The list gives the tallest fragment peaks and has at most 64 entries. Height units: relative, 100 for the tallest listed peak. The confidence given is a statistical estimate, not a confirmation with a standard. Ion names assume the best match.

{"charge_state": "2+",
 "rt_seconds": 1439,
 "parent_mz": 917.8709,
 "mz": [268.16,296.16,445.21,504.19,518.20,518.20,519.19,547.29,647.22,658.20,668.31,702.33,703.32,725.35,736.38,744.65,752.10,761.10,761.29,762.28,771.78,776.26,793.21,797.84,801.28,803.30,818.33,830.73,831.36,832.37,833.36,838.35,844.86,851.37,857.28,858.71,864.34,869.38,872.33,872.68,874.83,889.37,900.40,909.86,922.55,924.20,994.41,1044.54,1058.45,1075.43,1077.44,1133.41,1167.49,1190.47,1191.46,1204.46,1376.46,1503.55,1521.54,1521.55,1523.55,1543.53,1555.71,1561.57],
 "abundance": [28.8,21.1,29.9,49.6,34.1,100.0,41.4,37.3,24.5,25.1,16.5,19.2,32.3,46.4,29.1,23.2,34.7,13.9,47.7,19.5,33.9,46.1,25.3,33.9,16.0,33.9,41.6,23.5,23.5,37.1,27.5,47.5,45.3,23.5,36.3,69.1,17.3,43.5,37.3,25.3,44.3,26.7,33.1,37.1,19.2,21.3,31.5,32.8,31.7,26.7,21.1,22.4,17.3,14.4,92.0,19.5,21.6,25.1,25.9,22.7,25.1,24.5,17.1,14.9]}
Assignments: [(518.20, "y3"), (702.33, "y5"), (831.36, "y6"), (1075.43, "y8"), (1190.47, "y9"), (1521.55, "y12"), (761.29, "y12^2"), (1133.41, "b10"), (1204.46, "b11"), (1503.55, "y12-18"), (296.16, "b3-18")]
Candidate: EAISDEDEDEALY[Phospho]QK
Confidence in the match: 99%
Other possibilities: -
Formula: C73H112N17O36P | Intensity explained: 17% | Backbone bonds with an ion: 7 of 14 | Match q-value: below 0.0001 | Organism: Homo sapiens | Precursor neutral mass: 1833.727 Da | Order not fixed by the main ion series: E1-I3, S4-E6, E8-D9, Y13-K15

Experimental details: Source organism: Homo sapiens. Recorded for this sample: strain: HEK293T; material: cell lysate; extract: TiO2 phosphopeptide enrichment. Proteins were cut into peptides with trypsin.